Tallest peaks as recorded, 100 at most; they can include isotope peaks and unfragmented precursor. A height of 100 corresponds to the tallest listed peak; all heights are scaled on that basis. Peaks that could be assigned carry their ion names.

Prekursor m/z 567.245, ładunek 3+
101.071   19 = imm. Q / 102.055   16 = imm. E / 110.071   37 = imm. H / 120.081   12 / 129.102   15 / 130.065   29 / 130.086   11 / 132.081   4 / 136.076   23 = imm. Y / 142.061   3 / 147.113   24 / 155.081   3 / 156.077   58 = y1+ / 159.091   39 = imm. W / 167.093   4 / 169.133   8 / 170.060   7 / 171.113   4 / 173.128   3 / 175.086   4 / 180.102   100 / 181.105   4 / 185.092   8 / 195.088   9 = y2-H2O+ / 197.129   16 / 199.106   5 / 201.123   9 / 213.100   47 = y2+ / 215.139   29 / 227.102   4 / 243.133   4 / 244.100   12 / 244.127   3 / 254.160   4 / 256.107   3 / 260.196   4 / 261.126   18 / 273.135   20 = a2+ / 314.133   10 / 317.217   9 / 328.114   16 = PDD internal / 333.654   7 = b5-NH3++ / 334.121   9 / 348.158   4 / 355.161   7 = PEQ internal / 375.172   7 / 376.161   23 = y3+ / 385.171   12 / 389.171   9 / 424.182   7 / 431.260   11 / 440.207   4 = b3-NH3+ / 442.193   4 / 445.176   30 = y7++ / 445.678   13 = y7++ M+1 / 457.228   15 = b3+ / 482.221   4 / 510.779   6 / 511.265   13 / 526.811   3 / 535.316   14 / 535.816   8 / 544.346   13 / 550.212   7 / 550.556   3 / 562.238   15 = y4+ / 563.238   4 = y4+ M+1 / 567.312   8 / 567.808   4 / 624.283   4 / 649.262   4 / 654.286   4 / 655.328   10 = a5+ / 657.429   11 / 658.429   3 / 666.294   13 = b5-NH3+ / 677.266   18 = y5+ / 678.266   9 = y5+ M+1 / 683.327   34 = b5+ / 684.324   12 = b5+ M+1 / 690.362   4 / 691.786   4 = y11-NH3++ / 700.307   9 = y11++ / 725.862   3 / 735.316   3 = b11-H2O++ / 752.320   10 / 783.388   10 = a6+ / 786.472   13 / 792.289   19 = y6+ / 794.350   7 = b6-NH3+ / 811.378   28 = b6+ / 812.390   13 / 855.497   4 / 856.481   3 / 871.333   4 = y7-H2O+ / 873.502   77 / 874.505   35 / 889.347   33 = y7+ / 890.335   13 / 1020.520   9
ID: NWRPEQPDDWYGH
Chance of being right: 99%
Modifications: none | Chemical formula: C77H98N22O23 | Theoretical neutral mass: 1698.7175 Da | Matched intensity: 46% | Bond coverage: 10 of 12 | Taxon: Homo sapiens

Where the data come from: The origin of the sample is Homo sapiens. Conditions of this sample: method: Q Exactive, LC-MS/MS. Fragmentation was done with HCD.